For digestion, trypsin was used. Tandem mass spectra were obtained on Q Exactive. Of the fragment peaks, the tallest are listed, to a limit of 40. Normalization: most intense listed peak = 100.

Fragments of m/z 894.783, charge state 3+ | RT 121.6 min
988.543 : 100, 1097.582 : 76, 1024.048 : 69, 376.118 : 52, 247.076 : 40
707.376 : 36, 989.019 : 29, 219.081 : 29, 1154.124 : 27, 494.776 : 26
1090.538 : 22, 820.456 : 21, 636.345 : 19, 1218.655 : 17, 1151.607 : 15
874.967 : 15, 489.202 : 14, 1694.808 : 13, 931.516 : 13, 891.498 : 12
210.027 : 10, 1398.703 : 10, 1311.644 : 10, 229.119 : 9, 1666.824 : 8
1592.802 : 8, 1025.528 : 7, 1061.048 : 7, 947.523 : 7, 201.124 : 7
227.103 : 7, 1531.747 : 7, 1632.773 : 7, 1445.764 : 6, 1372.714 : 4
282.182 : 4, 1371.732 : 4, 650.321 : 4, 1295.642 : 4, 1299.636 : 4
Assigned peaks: int. SL at 201.124 | a2 at 219.081 | b2 at 247.076 | int. PAI at 282.182 | b3 at 376.118 | b4 at 489.202 | y10(2+) at 494.776 | y7 at 707.376 | y8 at 820.456 | y16(2+) at 874.967 | y9 at 891.498 | y17(2+) at 931.516 | y10 at 988.543 | y19(2+) at 1024.048 | b9 at 1090.538 | y20(2+) at 1097.582 | y11 at 1151.607 | y21(2+) at 1154.124 | y22(2+) at 1218.655 | y12 at 1311.644 | b13 at 1531.747 | y15 at 1592.802 | a14 at 1666.824 | b14 at 1694.808
Candidate peptides:
1) DMELFANLRPAIC[Carbamidomethyl]YPALASSSSLR (firm)
Modified residues: carbamidomethylation on C13
Calculated mass: 2681.3305 Da
Share of listed intensity explained: 82%
Backbone bonds with an ion: 13 of 23
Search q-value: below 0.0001
Precursor neutral mass: 2681.327 Da
Residues the ladder does not order: D1-M2, A6-N7, P10-I12, A18-R24